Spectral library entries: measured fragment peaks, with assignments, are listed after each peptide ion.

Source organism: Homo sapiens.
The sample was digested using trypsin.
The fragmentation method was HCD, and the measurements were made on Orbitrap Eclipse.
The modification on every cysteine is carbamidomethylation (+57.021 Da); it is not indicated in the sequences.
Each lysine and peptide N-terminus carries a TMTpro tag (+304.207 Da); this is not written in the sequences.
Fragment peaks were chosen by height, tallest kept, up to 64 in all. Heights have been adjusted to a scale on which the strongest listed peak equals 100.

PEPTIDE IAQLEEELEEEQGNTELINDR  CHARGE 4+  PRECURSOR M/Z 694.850
158.0921 ... 3% y1-NH3
175.1186 ... 28% y1
181.6122 ... 6%
181.6191 ... 3%
195.0760 ... 5%
197.1280 ... 8%
200.1026 ... 4% internal AQ
213.0865 ... 10% internal TE-H2O
215.1386 ... 16% internal LE-CO
225.1229 ... 4% internal LE-H2O
231.0971 ... 14% internal TE
240.0974 ... 8% internal EQ-H2O
241.0815 ... 35% internal EE-H2O
243.1335 ... 23% internal LE
245.1713 ... 3%
258.1082 ... 4% internal EQ
259.0920 ... 33% internal EE
273.1189 ... 4% y2-NH3
290.1455 ... 6% y2
305.2141 ... 7% intact tag
309.2005 ... 10%
326.1705 ... 4%
352.1133 ... 6%
354.1654 ... 7% internal LEE-H2O
365.7425 ... 14%
366.1400 ... 4%
369.1398 ... 4%
370.1238 ... 9% internal EEE-H2O
372.1758 ... 12% internal LEE
387.1616 ... 9% y3-NH3
388.1344 ... 7% internal EEE
390.3036 ... 9% a1
404.1882 ... 30% y3
418.2982 ... 44% b1
430.2640 ... 7%
451.3195 ... 4%
483.2086 ... 5%
489.3355 ... 49% b2
494.7854 ... 3%
501.2184 ... 4% internal LEEE
506.3621 ... 14%
517.2723 ... 34% y4
589.3990 ... 8% a3
616.3911 ... 4%
617.3939 ... 100% b3
630.3561 ... 38% y5
702.4826 ... 4% a4
713.4515 ... 4% b4-NH3
730.4780 ... 30% b4
759.3979 ... 22% y6
859.5198 ... 22% b5
860.4453 ... 15% y7
957.4652 ... 3% y8-NH3
974.4881 ... 6% y8
988.5617 ... 10% b6
1013.4987 ... 7% y9-H2O
1014.4881 ... 8% y9-NH3
1031.5092 ... 23% y9
1117.6039 ... 15% b7
1142.5465 ... 5% y10-NH3
1159.5665 ... 6% y10
1271.5940 ... 4% y11-NH3
1288.6094 ... 4% y11
1417.6516 ... 3% y12
Assignment confidence: very high, 99%

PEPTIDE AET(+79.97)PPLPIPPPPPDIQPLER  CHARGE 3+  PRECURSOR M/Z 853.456
120.0805 ... 5%
136.0753 ... 3%
138.0546 ... 6%
167.1174 ... 12% internal PP-CO
175.1185 ... 9% y1
181.6129 ... 11%
181.6197 ... 3%
183.1487 ... 25% internal PL-CO
195.1123 ... 13% internal PP
211.1436 ... 6% internal PL
213.0865 ... 8% internal PD
230.1698 ... 4%
294.6689 ... 4%
305.2140 ... 5% intact tag
308.1962 ... 5% internal PPL
310.1392 ... 6% internal PPD
329.1980 ... 15%
343.1955 ... 10%
348.2559 ... 4% a1
376.2513 ... 13% b1
377.7244 ... 6%
405.2491 ... 4% internal PPLP
407.1919 ... 5% internal PPPD
434.2653 ... 4%
451.3198 ... 7%
477.2991 ... 3% a2
484.2631 ... 12% y8^2
490.3379 ... 7%
497.2712 ... 4% y4-NH3
505.2939 ... 13% b2
514.2975 ... 14% y4
518.3328 ... 6% internal PPLPI
532.7896 ... 63% y9^2
551.2819 ... 3% internal PPDIQ
570.3204 ... 4%
581.3160 ... 31% y10^2
588.3309 ... 100% b3-H3PO4
606.3418 ... 5%
629.8420 ... 19% y11^2
630.3439 ... 23% y11^2 M+1
641.3933 ... 4%
642.3559 ... 5% y5
650.3317 ... 3%
678.3685 ... 5% y12^2
678.8698 ... 8%
685.3832 ... 14% b4-H3PO4
686.3071 ... 12% b3
755.4394 ... 30% y6
783.3596 ... 5% b4
867.5244 ... 9%
870.4659 ... 5% y7
895.5191 ... 15% b6-H3PO4
965.5019 ... 5% a6
967.5180 ... 28% y8
993.4957 ... 14% b6
1064.5701 ... 30% y9
1077.6599 ... 6%
1105.6552 ... 6% b8-H3PO4
1161.6224 ... 38% y10
1203.6294 ... 4% b8
1258.6760 ... 15% y11
1259.6779 ... 18% y11 M+1
1355.7275 ... 21% y12
1356.7307 ... 29% y12 M+1
Assignment confidence: very high, 99%